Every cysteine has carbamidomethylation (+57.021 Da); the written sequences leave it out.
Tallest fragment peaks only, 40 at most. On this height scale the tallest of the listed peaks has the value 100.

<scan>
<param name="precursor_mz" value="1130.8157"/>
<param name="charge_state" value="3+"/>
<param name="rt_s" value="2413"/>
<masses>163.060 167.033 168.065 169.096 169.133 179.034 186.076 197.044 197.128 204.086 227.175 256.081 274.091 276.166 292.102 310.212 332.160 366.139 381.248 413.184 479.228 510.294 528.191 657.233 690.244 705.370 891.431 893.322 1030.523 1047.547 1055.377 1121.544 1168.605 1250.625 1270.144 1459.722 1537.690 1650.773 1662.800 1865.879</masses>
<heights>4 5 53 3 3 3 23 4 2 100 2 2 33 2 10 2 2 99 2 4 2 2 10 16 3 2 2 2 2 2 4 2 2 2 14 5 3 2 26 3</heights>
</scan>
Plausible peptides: no confident match

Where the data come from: Digest: trypsin. Tandem mass spectra were obtained by HCD.